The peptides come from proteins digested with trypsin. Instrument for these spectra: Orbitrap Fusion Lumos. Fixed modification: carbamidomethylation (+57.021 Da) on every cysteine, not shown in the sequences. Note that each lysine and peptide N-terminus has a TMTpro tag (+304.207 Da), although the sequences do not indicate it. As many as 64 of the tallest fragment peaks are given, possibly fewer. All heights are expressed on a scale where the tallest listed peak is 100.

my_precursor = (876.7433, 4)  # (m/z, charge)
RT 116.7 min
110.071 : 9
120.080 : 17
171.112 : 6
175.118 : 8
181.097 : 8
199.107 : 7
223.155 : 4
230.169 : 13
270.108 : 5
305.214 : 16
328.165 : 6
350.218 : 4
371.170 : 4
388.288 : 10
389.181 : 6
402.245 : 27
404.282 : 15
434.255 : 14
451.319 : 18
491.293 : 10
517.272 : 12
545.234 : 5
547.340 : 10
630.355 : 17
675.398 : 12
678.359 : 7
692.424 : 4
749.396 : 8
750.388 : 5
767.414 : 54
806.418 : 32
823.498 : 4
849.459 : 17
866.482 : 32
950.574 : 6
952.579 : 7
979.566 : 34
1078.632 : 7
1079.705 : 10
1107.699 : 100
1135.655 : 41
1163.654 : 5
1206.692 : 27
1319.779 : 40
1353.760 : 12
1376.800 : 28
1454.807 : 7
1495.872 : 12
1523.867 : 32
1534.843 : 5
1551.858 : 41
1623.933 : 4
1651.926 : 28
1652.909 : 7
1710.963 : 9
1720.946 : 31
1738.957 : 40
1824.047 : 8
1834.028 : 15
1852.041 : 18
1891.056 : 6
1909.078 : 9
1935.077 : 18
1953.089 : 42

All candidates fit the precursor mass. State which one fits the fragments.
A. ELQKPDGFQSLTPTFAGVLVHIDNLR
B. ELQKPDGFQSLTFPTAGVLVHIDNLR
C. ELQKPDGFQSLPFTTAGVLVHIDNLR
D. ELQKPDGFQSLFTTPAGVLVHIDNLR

A, namely ELQKPDGFQSLTPTFAGVLVHIDNLR.

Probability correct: 99%
Annotated peaks:
ion	m/z
y1	175.118
y3	402.245
y4	517.272
y5	630.355
y6	767.414
y7	866.482
y8	979.566
y9	1078.632
y10	1135.655
y11	1206.692
y12	1353.760
y13	1454.807
y14	1551.858
y15	1652.909
b1	434.255
b2	547.340
b3	675.398
b4	1107.699
b6	1319.779
b7	1376.800
b8	1523.867
b9	1651.926
b10	1738.957
b11	1852.041
b12	1953.089
y6-H2O	749.396
y6-NH3	750.388
y7-NH3	849.459
y14-NH3	1534.843
b10-H2O	1720.946
b11-H2O	1834.028
b12-H2O	1935.077
a4	1079.705
a8	1495.872
a9	1623.933
a10	1710.963
a11	1824.047
internal TP-CO	171.112
internal TP-H2O	181.097
internal TP	199.107
internal PDG	270.108
internal LVH	350.218
internal PDGFQ	545.234
imm(H)	110.071
imm(F)	120.080
cleaved tag	305.214